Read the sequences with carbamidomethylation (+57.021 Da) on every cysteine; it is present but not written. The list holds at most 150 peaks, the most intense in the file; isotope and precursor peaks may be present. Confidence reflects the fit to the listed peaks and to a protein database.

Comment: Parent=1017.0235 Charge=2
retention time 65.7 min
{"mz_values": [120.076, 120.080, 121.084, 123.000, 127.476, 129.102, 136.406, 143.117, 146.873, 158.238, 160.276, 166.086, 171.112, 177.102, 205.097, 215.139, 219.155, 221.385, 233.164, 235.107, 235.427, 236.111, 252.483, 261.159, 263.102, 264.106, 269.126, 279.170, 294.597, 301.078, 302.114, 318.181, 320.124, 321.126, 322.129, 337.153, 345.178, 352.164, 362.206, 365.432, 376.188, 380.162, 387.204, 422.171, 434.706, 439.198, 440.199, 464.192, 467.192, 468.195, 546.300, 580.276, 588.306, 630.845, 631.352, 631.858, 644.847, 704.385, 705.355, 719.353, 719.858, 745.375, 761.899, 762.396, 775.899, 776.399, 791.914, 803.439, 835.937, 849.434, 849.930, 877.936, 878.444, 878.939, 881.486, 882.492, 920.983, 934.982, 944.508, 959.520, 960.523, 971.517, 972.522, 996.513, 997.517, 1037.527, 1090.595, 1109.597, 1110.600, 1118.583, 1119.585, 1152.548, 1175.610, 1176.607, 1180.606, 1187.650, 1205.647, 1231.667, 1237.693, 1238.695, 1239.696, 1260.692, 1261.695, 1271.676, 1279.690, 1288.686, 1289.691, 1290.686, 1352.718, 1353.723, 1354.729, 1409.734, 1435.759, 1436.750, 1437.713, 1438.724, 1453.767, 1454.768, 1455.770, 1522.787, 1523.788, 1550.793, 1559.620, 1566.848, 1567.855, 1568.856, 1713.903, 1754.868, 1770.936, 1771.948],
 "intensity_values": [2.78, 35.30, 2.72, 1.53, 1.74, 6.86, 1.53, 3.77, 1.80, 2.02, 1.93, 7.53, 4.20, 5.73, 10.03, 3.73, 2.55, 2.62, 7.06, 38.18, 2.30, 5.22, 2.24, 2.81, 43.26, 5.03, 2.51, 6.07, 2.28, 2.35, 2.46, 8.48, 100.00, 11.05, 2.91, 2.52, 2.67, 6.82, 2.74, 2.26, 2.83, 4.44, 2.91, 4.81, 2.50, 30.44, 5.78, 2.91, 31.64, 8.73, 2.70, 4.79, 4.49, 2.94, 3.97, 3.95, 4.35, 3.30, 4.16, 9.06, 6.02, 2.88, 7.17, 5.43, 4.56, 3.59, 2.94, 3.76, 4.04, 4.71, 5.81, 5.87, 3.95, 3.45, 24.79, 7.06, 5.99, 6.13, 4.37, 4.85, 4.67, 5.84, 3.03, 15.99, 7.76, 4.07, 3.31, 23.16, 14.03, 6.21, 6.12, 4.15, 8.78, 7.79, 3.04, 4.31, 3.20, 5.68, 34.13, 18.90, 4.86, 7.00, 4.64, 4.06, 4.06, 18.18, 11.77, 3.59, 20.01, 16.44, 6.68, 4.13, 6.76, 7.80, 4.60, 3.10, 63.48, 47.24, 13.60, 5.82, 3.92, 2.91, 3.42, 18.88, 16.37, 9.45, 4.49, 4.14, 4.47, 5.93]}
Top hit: DFGFITDKIDRELFGLF (high, 99%)
Mods: none
Bonds covered: 14 of 16
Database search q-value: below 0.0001
Peak labels:
| m/z | ion |
|---|---|
| 166.086 | y1 |
| 279.170 | y2 |
| 881.486 | y7 |
| 996.513 | y8 |
| 1109.597 | y9 |
| 1237.693 | y10 |
| 1352.718 | y11 |
| 1453.767 | y12 |
| 1566.848 | y13 |
| 1713.903 | y14 |
| 1770.936 | y15 |
| 263.102 | b2 |
| 320.124 | b3 |
| 467.192 | b4 |
| 580.276 | b5 |
| 1037.527 | b9 |
| 1152.548 | b10 |
| 719.353 | b12(2+) |
| 1550.793 | b13 |
| 775.899 | b13(2+) |
| 849.434 | b14(2+) |
| 1754.868 | b15 |
| 877.936 | b15(2+) |
| 261.159 | y2-18 |
| 318.181 | y3-18 |
| 546.300 | y9-18(2+) |
| 1435.759 | y12-18 |
| 1436.750 | y12-17 |
| 302.114 | b3-18 |
| 235.107 | a2 |
| 439.198 | a4 |
| 1522.787 | a13 |
| 143.117 | int(GL-28) |
| 171.112 | int(GL) |
| 177.102 | int(FG-28) |
| 205.097 | int(FG) |
| 215.139 | int(IT) |
| 345.178 | int(TDK) |
| 352.164 | int(FGF) |
| 362.206 | int(FIT) |
| 120.080 | F immonium |
| 121.084 | F immonium+i |
| 236.111 | a2+i |
| 264.106 | b2+i |
| 321.126 | b3+i |
| 322.129 | b3+2i |
| 440.199 | a4+i |
| 468.195 | b4+i |
| 719.858 | b12(2+)+i |
| 776.399 | b13(2+)+i |
| 849.930 | b14(2+)+i |
| 878.444 | b15(2+)+i |
| 878.939 | b15(2+)+2i |
| 882.492 | y7+i |
| 997.517 | y8+i |
| 1110.600 | y9+i |
| 1238.695 | y10+i |
| 1239.696 | y10+2i |
| 1353.723 | y11+i |
| 1354.729 | y11+2i |
| 1454.768 | y12+i |
| 1455.770 | y12+2i |
| 1523.788 | a13+i |
| 1567.855 | y13+i |
| 1568.856 | y13+2i |
| 1771.948 | y15+i |

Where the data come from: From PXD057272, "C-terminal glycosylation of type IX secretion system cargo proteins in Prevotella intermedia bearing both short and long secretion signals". The sample was prepared from Prevotella intermedia ATCC 25611 = DSM 20706. Sample conditions: strain: ATCC 25611; medium: brain-heart infusion and tryptic soy broth with hemin, vitamin K and cysteine; time: 24 h growth. Digestion protease: trypsin. Instrument | Orbitrap Fusion Lumos.